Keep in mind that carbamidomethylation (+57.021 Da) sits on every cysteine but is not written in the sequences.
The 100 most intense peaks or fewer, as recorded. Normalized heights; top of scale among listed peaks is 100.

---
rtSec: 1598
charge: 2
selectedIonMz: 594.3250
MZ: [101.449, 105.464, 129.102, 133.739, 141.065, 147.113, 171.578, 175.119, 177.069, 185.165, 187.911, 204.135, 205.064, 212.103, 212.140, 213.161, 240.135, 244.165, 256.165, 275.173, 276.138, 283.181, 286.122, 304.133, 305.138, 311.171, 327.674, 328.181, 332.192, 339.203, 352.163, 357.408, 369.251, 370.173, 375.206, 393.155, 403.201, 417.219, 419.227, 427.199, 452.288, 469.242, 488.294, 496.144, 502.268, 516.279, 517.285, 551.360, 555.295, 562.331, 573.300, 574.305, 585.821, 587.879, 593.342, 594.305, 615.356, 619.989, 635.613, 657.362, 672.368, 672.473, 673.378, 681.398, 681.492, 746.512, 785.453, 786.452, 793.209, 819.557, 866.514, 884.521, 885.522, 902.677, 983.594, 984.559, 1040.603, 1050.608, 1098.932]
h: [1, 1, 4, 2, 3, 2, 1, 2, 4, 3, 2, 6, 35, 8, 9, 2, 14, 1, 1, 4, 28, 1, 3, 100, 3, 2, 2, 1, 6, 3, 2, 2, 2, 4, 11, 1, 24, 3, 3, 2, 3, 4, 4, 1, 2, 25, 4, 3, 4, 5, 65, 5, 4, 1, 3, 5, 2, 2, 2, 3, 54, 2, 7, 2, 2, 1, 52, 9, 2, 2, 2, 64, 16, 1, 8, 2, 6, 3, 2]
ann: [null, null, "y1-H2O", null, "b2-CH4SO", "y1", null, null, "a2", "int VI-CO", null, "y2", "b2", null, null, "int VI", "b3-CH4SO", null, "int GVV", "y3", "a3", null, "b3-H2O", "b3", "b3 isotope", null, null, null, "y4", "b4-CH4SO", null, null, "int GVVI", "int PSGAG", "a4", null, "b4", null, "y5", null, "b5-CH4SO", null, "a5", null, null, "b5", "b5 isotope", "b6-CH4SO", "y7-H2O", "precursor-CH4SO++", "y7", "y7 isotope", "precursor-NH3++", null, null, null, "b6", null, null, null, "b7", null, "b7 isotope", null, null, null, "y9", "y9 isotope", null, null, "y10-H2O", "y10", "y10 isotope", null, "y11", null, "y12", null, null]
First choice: M(+15.99)GVVIVGPSGAGK (confidence 0.99)
Monoisotopic mass: 1186.6380 Da
Intensity explained: 88%
Backbone bonds with an ion: 12 of 12
Species: Homo sapiens
Precursor neutral mass: 1186.635 Da

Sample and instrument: Species sampled: Homo sapiens. The peptides result from digestion with trypsin. Fragmented using HCD.